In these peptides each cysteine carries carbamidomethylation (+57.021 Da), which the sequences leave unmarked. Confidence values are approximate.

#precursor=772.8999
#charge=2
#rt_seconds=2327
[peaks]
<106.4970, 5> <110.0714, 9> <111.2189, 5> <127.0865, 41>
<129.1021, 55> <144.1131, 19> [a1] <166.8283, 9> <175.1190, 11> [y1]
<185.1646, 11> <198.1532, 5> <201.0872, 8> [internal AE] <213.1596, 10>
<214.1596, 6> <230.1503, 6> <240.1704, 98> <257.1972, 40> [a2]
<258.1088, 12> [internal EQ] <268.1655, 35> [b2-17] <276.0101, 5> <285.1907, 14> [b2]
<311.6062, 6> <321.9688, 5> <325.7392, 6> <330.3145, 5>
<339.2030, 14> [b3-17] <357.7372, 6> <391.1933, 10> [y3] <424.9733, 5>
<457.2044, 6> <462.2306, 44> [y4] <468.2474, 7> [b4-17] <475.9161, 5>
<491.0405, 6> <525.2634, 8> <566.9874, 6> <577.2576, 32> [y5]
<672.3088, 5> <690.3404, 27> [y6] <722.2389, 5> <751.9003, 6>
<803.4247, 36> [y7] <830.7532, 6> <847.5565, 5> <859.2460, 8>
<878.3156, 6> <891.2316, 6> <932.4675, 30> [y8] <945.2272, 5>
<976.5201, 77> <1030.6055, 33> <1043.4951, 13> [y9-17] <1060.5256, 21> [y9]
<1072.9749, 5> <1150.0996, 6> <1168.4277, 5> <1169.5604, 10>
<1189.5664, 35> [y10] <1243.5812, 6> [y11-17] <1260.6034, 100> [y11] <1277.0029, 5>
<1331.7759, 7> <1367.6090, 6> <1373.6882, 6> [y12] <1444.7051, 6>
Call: [Carbamyl]-KIAEQELLDASER (prob. 0.99)
Mods: carbamylation on the N-terminus | Elemental formula: C64H109N19O25 | Calculated mass: 1543.7842 Da | Precursor mass error: +0.7 ppm | Bond coverage: 11 of 12 | Order not shown by the fragments: S11-E12

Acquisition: The sample was prepared from Homo sapiens. Conditions of this sample: clinical group: histologically normal; time: adult; material: liver; extract: SDS-PAGE gel protein fractionation; method: gel fractionation, LTQ Orbitrap Velos; fraction: 26. Proteolytic enzyme: trypsin. Method used for fragmentation: HCD.